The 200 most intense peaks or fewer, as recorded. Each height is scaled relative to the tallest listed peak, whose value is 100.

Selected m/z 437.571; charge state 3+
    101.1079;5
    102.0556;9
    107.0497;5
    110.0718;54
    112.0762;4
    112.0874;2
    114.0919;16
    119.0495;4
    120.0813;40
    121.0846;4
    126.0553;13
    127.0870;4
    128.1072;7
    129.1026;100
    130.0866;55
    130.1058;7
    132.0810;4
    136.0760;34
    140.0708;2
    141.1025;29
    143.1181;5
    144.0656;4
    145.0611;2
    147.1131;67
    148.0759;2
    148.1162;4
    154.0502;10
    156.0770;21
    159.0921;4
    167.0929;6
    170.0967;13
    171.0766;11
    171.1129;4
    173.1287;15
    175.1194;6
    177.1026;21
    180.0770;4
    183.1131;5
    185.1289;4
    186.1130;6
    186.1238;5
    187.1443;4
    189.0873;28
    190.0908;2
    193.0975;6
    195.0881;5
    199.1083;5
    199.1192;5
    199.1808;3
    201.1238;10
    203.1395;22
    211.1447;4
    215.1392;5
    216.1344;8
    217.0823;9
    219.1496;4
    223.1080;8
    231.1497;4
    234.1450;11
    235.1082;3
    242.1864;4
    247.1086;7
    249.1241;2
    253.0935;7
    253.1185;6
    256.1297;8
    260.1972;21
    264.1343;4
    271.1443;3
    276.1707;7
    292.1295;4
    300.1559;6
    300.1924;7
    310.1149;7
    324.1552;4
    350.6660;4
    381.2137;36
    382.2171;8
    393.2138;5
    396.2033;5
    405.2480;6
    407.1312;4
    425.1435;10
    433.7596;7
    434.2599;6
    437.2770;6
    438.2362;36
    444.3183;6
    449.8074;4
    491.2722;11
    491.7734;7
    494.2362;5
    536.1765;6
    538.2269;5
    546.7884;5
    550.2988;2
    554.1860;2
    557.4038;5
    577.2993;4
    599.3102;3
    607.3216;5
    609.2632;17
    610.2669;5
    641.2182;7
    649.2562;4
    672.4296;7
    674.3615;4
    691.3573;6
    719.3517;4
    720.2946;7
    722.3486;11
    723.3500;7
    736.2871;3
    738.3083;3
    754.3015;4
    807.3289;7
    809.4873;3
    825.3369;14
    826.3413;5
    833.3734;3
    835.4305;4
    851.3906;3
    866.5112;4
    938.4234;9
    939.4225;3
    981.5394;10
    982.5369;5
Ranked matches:
1. ISEN(deam)GHDIALIK, probability 99%
Theoretical neutral mass: 1309.6878 Da; Intensity explained: 40%; Backbone bonds with an ion: 11 of 11; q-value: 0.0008; Species: Equus caballus; Order not fixed by the main ion series: none
Peaks accounted for:
m/z 101.11: imm(K)
m/z 102.06: imm(E)
m/z 110.07: imm(H)
m/z 129.10: y(1)-H2O
m/z 130.09: y(1)-NH3
m/z 130.11: y(1)-H2O isotope
m/z 147.11: y(1)
m/z 148.12: y(1) isotope
m/z 173.13: a(2)
m/z 183.11: b(2)-H2O
m/z 187.14: y(3)²⁺
m/z 201.12: b(2)
m/z 242.19: y(2)-H2O
m/z 260.20: y(2)
m/z 300.16: DIA internal
m/z 310.11: N(deam)GH internal
m/z 405.25: y(7)²⁺
m/z 425.14: N(deam)GHD internal
m/z 433.76: y(8)²⁺
m/z 434.26: y(8)²⁺ isotope
m/z 444.32: y(4)
m/z 491.27: y(9)²⁺
m/z 491.77: y(9)²⁺ isotope
m/z 546.79: y(10)-H2O²⁺
m/z 557.40: y(5)
m/z 599.31: y(11)²⁺
m/z 672.43: y(6)
m/z 736.29: b(7)-H2O
m/z 754.30: b(7)
m/z 809.49: y(7)
m/z 866.51: y(8)
m/z 938.42: b(9)
m/z 939.42: b(9) isotope
m/z 981.54: y(9)
m/z 982.54: y(9) isotope

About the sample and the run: The sample material stems from Equus caballus. Sample details: material: synovial fluid; extract: ProteoMiner depleted. Proteins were digested with trypsin. Source instrument: Q Exactive.